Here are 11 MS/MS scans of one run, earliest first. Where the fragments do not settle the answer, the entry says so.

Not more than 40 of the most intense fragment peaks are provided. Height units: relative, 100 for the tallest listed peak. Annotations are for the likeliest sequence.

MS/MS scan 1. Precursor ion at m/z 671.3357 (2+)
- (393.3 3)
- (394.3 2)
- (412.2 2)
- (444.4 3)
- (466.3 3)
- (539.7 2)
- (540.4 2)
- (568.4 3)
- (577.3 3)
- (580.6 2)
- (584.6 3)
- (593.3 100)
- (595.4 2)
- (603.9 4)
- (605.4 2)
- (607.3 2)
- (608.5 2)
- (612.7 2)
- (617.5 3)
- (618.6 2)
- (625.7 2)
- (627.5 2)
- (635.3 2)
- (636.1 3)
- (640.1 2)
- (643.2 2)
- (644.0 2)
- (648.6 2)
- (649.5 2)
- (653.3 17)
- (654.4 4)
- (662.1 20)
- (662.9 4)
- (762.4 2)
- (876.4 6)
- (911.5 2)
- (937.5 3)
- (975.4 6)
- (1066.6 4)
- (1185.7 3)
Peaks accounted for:
m/z 466.3: b5
m/z 580.6: b6
m/z 593.3: y10++
m/z 662.1: p-H2O++
m/z 876.4: y7
m/z 975.4: y8
m/z 1185.7: y10
Candidate sequences: {"GVPIVNNEEDQK": "99%"}

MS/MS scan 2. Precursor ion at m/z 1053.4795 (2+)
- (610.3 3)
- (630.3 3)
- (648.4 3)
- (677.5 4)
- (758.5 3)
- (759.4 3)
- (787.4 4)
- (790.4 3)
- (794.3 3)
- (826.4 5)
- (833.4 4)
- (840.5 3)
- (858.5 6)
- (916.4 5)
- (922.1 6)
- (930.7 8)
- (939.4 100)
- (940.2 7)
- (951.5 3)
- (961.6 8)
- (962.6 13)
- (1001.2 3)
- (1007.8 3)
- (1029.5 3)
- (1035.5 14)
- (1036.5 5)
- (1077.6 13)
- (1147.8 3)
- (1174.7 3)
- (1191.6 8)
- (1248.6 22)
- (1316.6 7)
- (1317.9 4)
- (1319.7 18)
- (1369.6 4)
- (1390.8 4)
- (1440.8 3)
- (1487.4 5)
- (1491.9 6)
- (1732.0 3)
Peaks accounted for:
m/z 677.5: y6
m/z 759.4: a7
m/z 787.4: b7
m/z 826.4: y16++
m/z 840.5: b8-H2O
m/z 858.5: b8
m/z 930.7: y18-H2O++
m/z 939.4: y18++
m/z 962.6: y9
m/z 1029.5: b10
m/z 1077.6: y10
m/z 1174.7: y11-NH3
m/z 1191.6: y11
m/z 1248.6: y12
m/z 1316.6: b13
m/z 1319.7: y13
m/z 1390.8: y14
m/z 1491.9: y15
Candidate sequences: {"EVPEC[+57.0215]TAAGNN[+0.9840]GDIC[+57.0215]GTVLK": "98%"}

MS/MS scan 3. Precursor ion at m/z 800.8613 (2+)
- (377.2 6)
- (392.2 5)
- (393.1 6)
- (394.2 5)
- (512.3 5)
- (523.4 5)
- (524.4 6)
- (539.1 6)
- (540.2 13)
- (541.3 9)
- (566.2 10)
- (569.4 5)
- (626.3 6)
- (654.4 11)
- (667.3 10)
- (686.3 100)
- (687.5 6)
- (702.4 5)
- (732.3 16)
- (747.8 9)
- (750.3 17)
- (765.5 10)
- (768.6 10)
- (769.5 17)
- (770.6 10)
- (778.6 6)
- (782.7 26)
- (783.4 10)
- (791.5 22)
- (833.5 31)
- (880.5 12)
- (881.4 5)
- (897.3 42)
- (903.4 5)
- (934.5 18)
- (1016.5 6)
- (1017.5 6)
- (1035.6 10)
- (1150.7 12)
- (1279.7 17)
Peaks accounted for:
m/z 566.2: b4
m/z 667.3: b5
m/z 686.3: y6
m/z 687.5: y6 M+1
m/z 750.3: b6-H2O
m/z 768.6: b6
m/z 833.5: y7
m/z 897.3: b7-H2O
m/z 934.5: y8
m/z 1035.6: y9
m/z 1150.7: y10
m/z 1279.7: y11
Candidate sequences: {"[+57.0215]-YTEDTTFPEGDLR": "70%"}

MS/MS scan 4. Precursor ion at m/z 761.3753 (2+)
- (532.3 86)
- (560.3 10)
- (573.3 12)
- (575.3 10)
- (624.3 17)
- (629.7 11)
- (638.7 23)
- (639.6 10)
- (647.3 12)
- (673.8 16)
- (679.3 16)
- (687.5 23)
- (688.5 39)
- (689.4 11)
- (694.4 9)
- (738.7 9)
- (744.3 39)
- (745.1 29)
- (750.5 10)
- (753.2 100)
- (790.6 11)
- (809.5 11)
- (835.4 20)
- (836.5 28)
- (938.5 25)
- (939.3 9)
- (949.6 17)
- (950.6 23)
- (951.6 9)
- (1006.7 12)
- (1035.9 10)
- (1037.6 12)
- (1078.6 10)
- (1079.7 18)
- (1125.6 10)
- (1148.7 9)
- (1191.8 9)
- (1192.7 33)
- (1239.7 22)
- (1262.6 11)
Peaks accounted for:
m/z 573.3: b4
m/z 575.3: y5
m/z 687.5: b5
m/z 835.4: y7
m/z 949.6: y8
m/z 1078.6: y9
m/z 1148.7: b9
m/z 1191.8: y10
Candidate sequences: {"[+57.0215]-LC[+57.0215]LENPYSNLNK": "90%"}

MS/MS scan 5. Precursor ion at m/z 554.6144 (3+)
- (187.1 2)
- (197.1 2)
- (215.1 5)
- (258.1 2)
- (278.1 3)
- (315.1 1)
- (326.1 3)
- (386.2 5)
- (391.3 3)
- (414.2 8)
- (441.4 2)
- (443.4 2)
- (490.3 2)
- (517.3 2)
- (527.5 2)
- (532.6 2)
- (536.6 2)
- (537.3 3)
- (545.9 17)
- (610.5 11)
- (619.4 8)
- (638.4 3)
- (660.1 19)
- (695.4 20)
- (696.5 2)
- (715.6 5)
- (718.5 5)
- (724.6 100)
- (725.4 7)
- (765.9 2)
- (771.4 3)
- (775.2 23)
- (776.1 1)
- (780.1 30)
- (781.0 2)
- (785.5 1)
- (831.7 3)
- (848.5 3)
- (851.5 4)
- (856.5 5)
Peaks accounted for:
m/z 215.1: b2
m/z 326.1: b3-H2O
m/z 545.9: y8++
m/z 610.5: y9++
m/z 638.4: b11-H2O++
m/z 660.1: y10++
m/z 724.6: y11++
m/z 775.2: y12++
Candidate sequences: {"LTEVEGFEQFLH[+57.0215]R": "40%", "LTEVEGFE[+57.0215]QFLHR": "20%"}
The peaks do not settle the modification site.

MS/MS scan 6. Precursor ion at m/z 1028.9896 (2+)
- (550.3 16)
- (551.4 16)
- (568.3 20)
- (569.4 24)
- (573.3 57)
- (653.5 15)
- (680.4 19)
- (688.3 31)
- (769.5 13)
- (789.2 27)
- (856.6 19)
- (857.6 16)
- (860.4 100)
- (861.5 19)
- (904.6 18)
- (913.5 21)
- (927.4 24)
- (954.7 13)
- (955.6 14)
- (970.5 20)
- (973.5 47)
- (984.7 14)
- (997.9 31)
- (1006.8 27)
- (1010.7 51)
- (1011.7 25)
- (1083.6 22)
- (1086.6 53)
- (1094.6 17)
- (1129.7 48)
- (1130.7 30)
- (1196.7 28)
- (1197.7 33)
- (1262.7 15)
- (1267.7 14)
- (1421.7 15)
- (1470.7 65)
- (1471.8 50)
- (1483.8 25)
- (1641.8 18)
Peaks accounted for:
m/z 573.3: y5
m/z 653.5: b6-H2O
m/z 688.3: y6
m/z 860.4: y8
m/z 861.5: y8 M+1
m/z 970.5: b9
m/z 973.5: y9
m/z 1083.6: b10
m/z 1086.6: y10
m/z 1196.7: b11
m/z 1267.7: b12
m/z 1483.8: b14
Candidate sequences: {"LGEEQNADILIATDPDADR at M+1": "90%"}

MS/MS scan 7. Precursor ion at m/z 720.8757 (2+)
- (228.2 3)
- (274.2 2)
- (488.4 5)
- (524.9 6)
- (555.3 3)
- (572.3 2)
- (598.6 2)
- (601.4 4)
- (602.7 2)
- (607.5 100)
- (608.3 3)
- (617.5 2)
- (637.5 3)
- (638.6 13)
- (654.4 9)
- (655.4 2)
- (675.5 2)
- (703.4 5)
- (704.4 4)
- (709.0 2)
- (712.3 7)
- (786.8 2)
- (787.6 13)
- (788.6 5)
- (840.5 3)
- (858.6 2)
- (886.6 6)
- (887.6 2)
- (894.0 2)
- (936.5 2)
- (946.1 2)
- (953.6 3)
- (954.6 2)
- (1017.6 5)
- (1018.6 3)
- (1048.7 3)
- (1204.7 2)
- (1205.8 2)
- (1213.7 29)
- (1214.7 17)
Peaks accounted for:
m/z 228.2: b2
m/z 488.4: y5
m/z 555.3: b5
m/z 601.4: y6
m/z 607.5: y11++
m/z 637.5: b6-NH3
m/z 638.6: b12++
m/z 654.4: b6
m/z 655.4: b6 M+1
m/z 787.6: y7
m/z 788.6: y7 M+1
m/z 840.5: b7
m/z 886.6: y8
m/z 887.6: y8 M+1
m/z 953.6: b8
m/z 954.6: b8 M+1
m/z 1017.6: y9
m/z 1018.6: y9 M+1
m/z 1204.7: b11
m/z 1213.7: y11
m/z 1214.7: y11 M+1
Candidate sequences: {"NLPVMVWIHGGAF": "99%"}

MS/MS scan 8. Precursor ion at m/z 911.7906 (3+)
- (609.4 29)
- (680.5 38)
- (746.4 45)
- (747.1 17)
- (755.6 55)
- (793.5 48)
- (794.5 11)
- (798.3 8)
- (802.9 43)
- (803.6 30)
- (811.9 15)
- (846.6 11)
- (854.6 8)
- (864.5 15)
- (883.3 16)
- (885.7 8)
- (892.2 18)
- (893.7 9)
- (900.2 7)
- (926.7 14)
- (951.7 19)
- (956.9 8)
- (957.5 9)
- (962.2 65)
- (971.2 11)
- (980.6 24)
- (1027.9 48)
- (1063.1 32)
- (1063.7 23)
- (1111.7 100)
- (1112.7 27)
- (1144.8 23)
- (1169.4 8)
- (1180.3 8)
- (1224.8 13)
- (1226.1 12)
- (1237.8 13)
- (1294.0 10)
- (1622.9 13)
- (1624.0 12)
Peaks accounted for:
m/z 609.4: y5
m/z 680.5: y6
m/z 746.4: b13-H2O++
m/z 755.6: b13++
m/z 793.5: y7
m/z 794.5: y7 M+1
m/z 802.9: b14-H2O++
m/z 846.6: y8-H2O
m/z 864.5: y8
m/z 892.2: b15++
m/z 926.7: b16-H2O++
m/z 951.7: y9
m/z 962.2: b17-H2O++
m/z 971.2: b17++
m/z 980.6: b8
m/z 1027.9: b18++
m/z 1063.1: b19++
m/z 1111.7: y10
m/z 1112.7: y10 M+1
m/z 1144.8: b20++
m/z 1169.4: y21++
m/z 1180.3: b21++
m/z 1224.8: y11
m/z 1226.1: y22++
m/z 1237.8: b22++
m/z 1622.9: b14
m/z 1624.0: b14 M+1
Candidate sequences: {"[+57.0215]-ILIFGHQNPDTDTIC[+57.0215]SAIAYADLK": "35%", "ILIFGH[+57.0215]QNPDTDTIC[+57.0215]SAIAYADLK": "15%"}
The peaks do not settle the modification site.

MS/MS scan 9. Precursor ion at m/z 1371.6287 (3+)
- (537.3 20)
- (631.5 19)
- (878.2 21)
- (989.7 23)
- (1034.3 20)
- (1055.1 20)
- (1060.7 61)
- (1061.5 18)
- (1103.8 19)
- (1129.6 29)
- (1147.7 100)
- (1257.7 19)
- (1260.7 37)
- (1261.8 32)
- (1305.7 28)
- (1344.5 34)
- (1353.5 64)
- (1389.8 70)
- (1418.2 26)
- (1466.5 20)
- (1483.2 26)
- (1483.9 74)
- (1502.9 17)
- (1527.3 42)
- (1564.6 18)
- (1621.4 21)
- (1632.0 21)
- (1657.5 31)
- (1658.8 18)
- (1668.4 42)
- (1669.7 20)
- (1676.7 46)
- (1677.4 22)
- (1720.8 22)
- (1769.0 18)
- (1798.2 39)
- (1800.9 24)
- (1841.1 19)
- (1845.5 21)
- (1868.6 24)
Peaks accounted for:
m/z 989.7: y8
m/z 1060.7: y9
m/z 1061.5: y9 M+1
m/z 1129.6: y10-H2O
m/z 1147.7: y10
m/z 1260.7: y11
m/z 1261.8: y11 M+1
m/z 1389.8: y12
m/z 1418.2: b24-H2O++
m/z 1483.9: b25++
m/z 1502.9: y13
m/z 1527.3: b26++
m/z 1564.6: y27++
m/z 1657.5: y29++
m/z 1668.4: b29-H2O++
m/z 1669.7: b14
m/z 1677.4: b29++
m/z 1798.2: b31++
m/z 1800.9: b15
Candidate sequences: {"TMQYLYAN[+0.9840]GDQHVFMDTSSYEQLELSATQIEEELK": "60%", "TMQYLYANGDQ[+0.9840]HVFMDTSSYEQLELSATQIEEELK": "10%", "TMQYLYANGDQHVFMDTSSYEQ[+0.9840]LELSATQIEEELK": "10%"}
The peaks do not settle the modification site.

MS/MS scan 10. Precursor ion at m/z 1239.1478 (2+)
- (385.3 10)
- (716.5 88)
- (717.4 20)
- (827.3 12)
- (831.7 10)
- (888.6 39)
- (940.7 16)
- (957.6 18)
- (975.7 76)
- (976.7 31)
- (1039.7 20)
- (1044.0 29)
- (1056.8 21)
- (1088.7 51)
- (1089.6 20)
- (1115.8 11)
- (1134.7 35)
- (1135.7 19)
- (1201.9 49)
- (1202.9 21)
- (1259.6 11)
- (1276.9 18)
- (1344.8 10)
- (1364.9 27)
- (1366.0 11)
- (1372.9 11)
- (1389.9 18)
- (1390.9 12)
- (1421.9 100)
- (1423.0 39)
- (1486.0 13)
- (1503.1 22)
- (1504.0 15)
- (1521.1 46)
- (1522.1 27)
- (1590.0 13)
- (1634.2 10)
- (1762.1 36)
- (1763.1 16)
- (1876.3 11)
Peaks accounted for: nothing assigned
Candidate sequences: unassigned

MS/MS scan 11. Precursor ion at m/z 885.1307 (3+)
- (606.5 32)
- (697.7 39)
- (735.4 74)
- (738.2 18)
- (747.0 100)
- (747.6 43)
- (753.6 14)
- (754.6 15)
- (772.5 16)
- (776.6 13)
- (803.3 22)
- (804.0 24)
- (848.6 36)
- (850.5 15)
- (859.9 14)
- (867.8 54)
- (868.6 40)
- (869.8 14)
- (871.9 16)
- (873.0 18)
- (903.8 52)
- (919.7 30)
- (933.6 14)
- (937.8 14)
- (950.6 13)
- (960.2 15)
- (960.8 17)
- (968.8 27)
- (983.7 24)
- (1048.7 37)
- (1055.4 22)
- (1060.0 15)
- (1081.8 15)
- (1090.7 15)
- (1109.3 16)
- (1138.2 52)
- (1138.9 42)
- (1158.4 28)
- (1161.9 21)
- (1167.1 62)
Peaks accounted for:
m/z 606.5: y5
m/z 697.7: b11++
m/z 735.4: y6
m/z 738.2: b12-H2O++
m/z 747.0: b12++
m/z 754.6: b6
m/z 848.6: y7
m/z 903.8: b15++
m/z 919.7: y8
m/z 950.6: y16++
m/z 960.2: b16++
m/z 1048.7: y9
m/z 1081.8: b18++
m/z 1138.2: b19++
m/z 1161.9: y10
Candidate sequences: {"[+57.0215]-IFVEAHPWIENVLEAIENLGFR": "20%", "IFVEAH[+57.0215]PWIENVLEAIENLGFR": "10%"}
The peaks do not settle the modification site.

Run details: Source organism: Bacillus subtilis subsp. subtilis str. 168. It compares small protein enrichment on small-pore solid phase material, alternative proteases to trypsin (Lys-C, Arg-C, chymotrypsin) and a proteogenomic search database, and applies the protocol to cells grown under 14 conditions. Experimental condition: strain: 168 trp+; material: cells; extract: trypsin digest; method: LTQ Orbitrap Elite, CID. Digested with trypsin. The method of fragmentation was CID. MS2 resolution: low (0.5 m/z tolerance).